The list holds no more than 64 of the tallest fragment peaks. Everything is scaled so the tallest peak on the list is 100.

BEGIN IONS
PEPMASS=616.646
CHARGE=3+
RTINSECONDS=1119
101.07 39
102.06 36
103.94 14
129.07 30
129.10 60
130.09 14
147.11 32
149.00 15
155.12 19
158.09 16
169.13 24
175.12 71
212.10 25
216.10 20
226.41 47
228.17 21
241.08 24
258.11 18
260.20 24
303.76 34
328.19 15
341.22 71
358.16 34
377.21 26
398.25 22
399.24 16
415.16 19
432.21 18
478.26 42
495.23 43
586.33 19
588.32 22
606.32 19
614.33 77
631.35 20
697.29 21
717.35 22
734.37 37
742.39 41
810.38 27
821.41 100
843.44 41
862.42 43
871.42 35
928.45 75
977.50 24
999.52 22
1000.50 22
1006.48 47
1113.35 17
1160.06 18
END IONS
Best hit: RQLSEQEGVSQQTTTR
Match probability: 99%
Alternative assignments: none close
Calculated monoisotopic mass: 1846.9133 Da
Bond coverage: 11 of 15
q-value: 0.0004
Source protein: Paramyosin, long form (Prm, P35415)
Location: 810-825
Observed mass: 1846.916 Da
Labelled peaks: imm Q 101.07; imm E 102.06; y1-NH3 158.09; y1 175.12; y3 377.21; b3 398.25; y4 478.26; a5 586.33; y5-H2O 588.32; y5 606.32; b5 614.33; y6-NH3 717.35; y6 734.37; b6 742.39; y7 821.41; a7 843.44; b7 871.42; b8 928.45; y9 977.50

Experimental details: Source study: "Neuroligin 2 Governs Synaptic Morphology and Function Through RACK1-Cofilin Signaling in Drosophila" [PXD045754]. The biological material was derived from Drosophila melanogaster. Sample details: extract: affinity pull-down. The protease here was trypsin. Instrument: Q Exactive; fragmentation: HCD.